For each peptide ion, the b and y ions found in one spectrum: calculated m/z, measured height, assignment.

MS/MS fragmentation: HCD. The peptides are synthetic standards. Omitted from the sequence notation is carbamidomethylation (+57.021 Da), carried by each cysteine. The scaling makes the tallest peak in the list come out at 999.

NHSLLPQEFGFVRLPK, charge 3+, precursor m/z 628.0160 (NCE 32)
147.113 = 472 = y1
244.166 = 310 = y2
252.109 = 620 = b2
331.685 = 99 = b6++
339.141 = 192 = b3
357.250 = 79 = y3
380.247 = 112 = y6++
408.758 = 87 = y7++
452.225 = 248 = b4
482.292 = 233 = y8++
562.280 = 73 = b10++
565.309 = 999 = b5
612.419 = 149 = y5
659.369 = 641 = y11++
715.911 = 255 = y12++
790.421 = 114 = b7
815.969 = 246 = y14++
816.509 = 873 = y7
919.463 = 163 = b8
963.577 = 436 = y8
1092.620 = 333 = y9

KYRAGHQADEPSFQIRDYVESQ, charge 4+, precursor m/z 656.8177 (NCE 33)
147.076 = 999 = y1
234.108 = 641 = y2
357.196 = 107 = b6++
363.151 = 25 = y3
421.225 = 252 = b7++
456.744 = 199 = b8++
505.251 = 45 = y8++
514.257 = 473 = b9++
519.304 = 44 = b4
576.325 = 29 = b5
578.778 = 469 = b10++
627.305 = 57 = b11++
667.329 = 246 = b17+++
670.821 = 92 = b12++
713.384 = 168 = b6
721.684 = 297 = b18+++
744.355 = 41 = b13++
754.707 = 110 = b19+++
797.721 = 121 = b20+++
808.384 = 65 = b14++
826.731 = 30 = b21+++
841.443 = 27 = b7
912.480 = 27 = b8
1000.490 = 88 = b17++
1009.495 = 46 = y8
1027.507 = 81 = b9
1053.480 = 39 = y18++
1082.022 = 74 = b18++
1131.556 = 34 = b19++
1156.549 = 96 = b10

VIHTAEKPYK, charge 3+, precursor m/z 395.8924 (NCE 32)
147.113 = 376 = y1
204.118 = 143 = y3++
213.160 = 77 = b2
310.176 = 374 = y2
350.219 = 146 = b3
368.205 = 44 = y6++
407.229 = 999 = y3
418.729 = 66 = y7++
451.266 = 46 = b4
487.259 = 466 = y8++
522.303 = 40 = b5
535.324 = 160 = y4
543.801 = 40 = y9++
651.346 = 40 = b6
664.366 = 60 = y5
735.404 = 196 = y6
836.451 = 383 = y7
973.510 = 33 = y8

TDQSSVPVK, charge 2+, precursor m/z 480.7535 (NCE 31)
147.113 = 277 = y1
217.082 = 462 = b2
246.181 = 49 = y2
343.234 = 999 = y3
345.140 = 75 = b3
372.716 = 72 = y7++
442.302 = 65 = y4
529.334 = 181 = y5
616.366 = 643 = y6
744.425 = 490 = y7
859.452 = 165 = y8

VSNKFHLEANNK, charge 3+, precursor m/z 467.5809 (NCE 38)
147.113 = 639 = y1
187.108 = 352 = b2
261.156 = 695 = y2
357.190 = 126 = b6++
375.199 = 326 = y3
413.214 = 403 = y7++
446.236 = 827 = y4
486.749 = 105 = y8++
550.796 = 230 = y9++
575.278 = 999 = y5
607.817 = 42 = y10++
651.333 = 247 = y11++
688.362 = 773 = y6
713.373 = 148 = b6
825.421 = 892 = y7
972.490 = 448 = y8

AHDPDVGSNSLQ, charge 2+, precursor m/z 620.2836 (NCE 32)
147.076 = 999 = y1
209.103 = 207 = b2
260.160 = 180 = y2
324.130 = 328 = b3
346.654 = 16 = b7++
347.193 = 24 = y3
390.170 = 21 = b8++
447.191 = 23 = b9++
490.707 = 158 = b10++
536.210 = 137 = b5
635.278 = 316 = b6
692.300 = 165 = b7
704.357 = 14 = y7
779.332 = 137 = b8
893.375 = 160 = b9
980.407 = 343 = b10
1093.491 = 124 = b11

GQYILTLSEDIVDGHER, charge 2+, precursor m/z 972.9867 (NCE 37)
175.119 = 127 = y1
186.087 = 885 = b2
304.162 = 35 = y2
349.151 = 542 = b3
441.220 = 44 = y3
462.235 = 93 = b4
498.242 = 999 = y4
575.319 = 15 = b5
613.269 = 77 = y5
676.366 = 17 = b6
712.337 = 83 = y6
825.421 = 237 = y7
940.448 = 107 = y8
1069.491 = 80 = y9
1156.523 = 284 = y10
1269.607 = 153 = y11
1370.655 = 217 = y12
1483.739 = 146 = y13
1596.823 = 24 = y14
1759.886 = 12 = y15

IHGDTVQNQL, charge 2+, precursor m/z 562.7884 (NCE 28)
132.102 = 80 = y1
251.150 = 209 = b2
260.160 = 135 = y2
308.172 = 44 = b3
312.161 = 67 = b6++
374.203 = 117 = y3
376.190 = 147 = b7++
423.199 = 87 = b4
433.212 = 251 = b8++
497.241 = 273 = b9++
502.262 = 39 = y4
524.246 = 256 = b5
623.315 = 999 = b6
751.373 = 974 = b7
865.416 = 374 = b8
993.475 = 122 = b9

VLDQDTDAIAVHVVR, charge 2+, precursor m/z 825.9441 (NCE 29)
175.119 = 313 = y1
213.160 = 381 = b2
274.187 = 243 = y2
328.187 = 202 = b3
373.256 = 223 = y3
510.315 = 845 = y4
571.272 = 126 = b5
609.383 = 381 = y5
662.354 = 145 = y12++
680.420 = 999 = y6
719.868 = 315 = y13++
776.410 = 187 = y14++
787.347 = 57 = b7
793.504 = 469 = y7
858.384 = 57 = b8
864.541 = 543 = y8
979.568 = 557 = y9
1080.616 = 589 = y10
1195.643 = 557 = y11
1278.632 = 178 = b12
1323.702 = 150 = y12
1438.729 = 417 = y13

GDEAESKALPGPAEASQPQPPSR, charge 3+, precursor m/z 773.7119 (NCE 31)
173.056 = 53 = b2
175.119 = 51 = y1
228.632 = 36 = y4++
302.098 = 74 = b3
341.188 = 123 = y6++
359.204 = 48 = y3
373.135 = 49 = b4
456.257 = 410 = y4
502.178 = 37 = b5
528.254 = 32 = b11++
584.291 = 25 = y11++
612.299 = 47 = b13++
632.818 = 39 = y12++
681.368 = 999 = y6
709.855 = 140 = y14++
712.339 = 123 = b15++
717.305 = 31 = b7
788.342 = 124 = b8
809.426 = 97 = y7
896.458 = 257 = y8
901.426 = 404 = b9
967.496 = 126 = y9
998.479 = 30 = b10
1055.500 = 104 = b11
1096.538 = 70 = y10

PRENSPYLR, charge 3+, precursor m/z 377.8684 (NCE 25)
175.119 = 105 = y1
192.106 = 9 = b3++
249.127 = 153 = b4++
254.161 = 44 = b2
274.663 = 636 = y4++
288.203 = 330 = y2
292.643 = 301 = b5++
318.179 = 65 = y5++
341.169 = 71 = b6++
383.204 = 48 = b3
451.266 = 638 = y3
479.243 = 15 = b8++
497.247 = 430 = b4
517.773 = 63 = y8++
548.319 = 999 = y4
584.279 = 390 = b5
635.351 = 37 = y5

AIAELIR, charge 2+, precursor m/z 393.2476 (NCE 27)
175.119 = 49 = y1
185.128 = 194 = b2
256.166 = 19 = b3
265.668 = 1 = y4++
288.203 = 24 = y2
301.187 = 6 = y5++
357.729 = 8 = y6++
385.208 = 6 = b4
401.287 = 111 = y3
498.292 = 1 = b5
530.330 = 132 = y4
601.367 = 999 = y5
714.451 = 15 = y6